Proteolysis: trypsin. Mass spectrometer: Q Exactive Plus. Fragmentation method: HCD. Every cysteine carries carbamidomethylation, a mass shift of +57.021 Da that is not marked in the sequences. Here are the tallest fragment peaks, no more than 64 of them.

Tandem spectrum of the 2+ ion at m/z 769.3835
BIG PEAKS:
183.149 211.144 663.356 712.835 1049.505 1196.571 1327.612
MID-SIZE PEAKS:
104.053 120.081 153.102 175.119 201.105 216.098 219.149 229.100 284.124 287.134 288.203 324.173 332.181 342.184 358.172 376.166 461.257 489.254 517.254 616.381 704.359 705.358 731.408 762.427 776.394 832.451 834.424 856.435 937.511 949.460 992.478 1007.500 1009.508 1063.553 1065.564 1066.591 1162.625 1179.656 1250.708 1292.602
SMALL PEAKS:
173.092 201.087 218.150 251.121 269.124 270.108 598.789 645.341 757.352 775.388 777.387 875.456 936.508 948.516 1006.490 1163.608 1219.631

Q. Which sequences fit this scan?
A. LPMFGCTDSAAVLR
P(correct): 0.90
Not ruled out: none

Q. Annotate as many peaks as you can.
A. y1 = 175.119, y2 = 288.203, y6 = 616.381, y7 = 731.408, y8 = 832.451, y9 = 992.478, y10 = 1049.505, y11 = 1196.571, y11^2 = 598.789, y12 = 1327.612, y13^2 = 712.835, b2 = 211.144, b3 = 342.184, b4 = 489.254, b3-18 = 324.173, a2 = 183.149, a4 = 461.257, int PM-28 = 201.105, int PM = 229.100, int PMF = 376.166, immonium M = 104.053, immonium F = 120.081

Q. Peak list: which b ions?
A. b2, b3 and b4.

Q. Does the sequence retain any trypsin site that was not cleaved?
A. None.